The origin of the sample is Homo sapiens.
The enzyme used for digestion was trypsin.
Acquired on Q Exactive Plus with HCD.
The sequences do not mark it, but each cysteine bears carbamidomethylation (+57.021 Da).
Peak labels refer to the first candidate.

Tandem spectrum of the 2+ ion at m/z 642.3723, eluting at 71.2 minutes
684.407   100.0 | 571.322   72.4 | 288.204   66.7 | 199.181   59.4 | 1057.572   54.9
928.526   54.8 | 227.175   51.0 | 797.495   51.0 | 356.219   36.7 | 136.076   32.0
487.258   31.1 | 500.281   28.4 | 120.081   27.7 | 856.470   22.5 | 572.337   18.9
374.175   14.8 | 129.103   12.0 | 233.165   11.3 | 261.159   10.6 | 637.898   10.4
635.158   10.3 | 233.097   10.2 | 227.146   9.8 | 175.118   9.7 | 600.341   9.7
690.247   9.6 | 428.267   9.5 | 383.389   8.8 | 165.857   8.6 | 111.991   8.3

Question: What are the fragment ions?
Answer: 684.407 is y6, 571.322 is y5, 288.204 is y2, 199.181 is a2, 1057.572 is y9, 928.526 is y8, 227.175 is b2, 797.495 is y7, 356.219 is b3, 487.258 is b4, 500.281 is y4, 374.175 is LEM internal, 175.118 is y1, 600.341 is b5

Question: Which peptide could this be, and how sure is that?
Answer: LLEMLLAPDIR, near certain

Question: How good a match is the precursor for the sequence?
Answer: theoretical_mz=642.3732; error=-1.4 ppm.

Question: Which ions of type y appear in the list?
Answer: y1, y2, y4, y5, y6, y7, y8 and y9.

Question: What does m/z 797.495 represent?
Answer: The m/z 797.495 peak is y7, meaning the last 7 residues (LLAPDIR), charge 1+.